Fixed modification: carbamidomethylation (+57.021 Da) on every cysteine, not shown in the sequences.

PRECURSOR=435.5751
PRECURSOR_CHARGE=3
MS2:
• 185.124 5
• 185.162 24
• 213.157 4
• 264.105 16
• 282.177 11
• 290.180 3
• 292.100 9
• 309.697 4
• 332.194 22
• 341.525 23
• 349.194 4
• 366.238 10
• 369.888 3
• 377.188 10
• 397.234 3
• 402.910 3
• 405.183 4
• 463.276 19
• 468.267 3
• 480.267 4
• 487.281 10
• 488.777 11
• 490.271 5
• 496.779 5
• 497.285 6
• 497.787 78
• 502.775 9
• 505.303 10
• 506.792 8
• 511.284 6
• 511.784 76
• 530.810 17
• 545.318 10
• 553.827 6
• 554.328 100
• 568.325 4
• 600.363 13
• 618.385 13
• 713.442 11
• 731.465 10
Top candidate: VLS(ph)GHLLGR(+10)PR(+10), very high, 99%
PTMs: phosphorylation on S3, a heavy SILAC label on R9 and a heavy SILAC label on R11; Calculated monoisotopic mass: 1303.7029 Da; Bonds covered: 7 of 10; Source protein: Alkyldihydroxyacetonephosphate synthase, peroxisomal (AGPS, O00116); Species: Homo sapiens; Observed mass: 1303.703 Da; Residues whose order the peaks leave open: V1-L2, G4-H5, G8-R9
Assignments: 185.124 (y1), 282.177 (y2), 505.303 (y4), 618.385 (y5), 309.697 (y5^2), 731.465 (y6), 366.238 (y6^2), 463.276 (y8^2), 213.157 (b2), 497.787 (y9-98^2), 554.328 (y10-98^2), 185.162 (a2), 402.910 (prec-98^3)

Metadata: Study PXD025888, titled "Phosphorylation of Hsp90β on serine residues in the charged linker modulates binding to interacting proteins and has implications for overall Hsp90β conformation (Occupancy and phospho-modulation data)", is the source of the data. The biological material was derived from Homo sapiens. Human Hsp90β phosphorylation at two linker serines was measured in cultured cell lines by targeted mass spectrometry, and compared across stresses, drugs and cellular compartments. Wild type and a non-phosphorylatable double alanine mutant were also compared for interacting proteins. The instrument used was Orbitrap Fusion.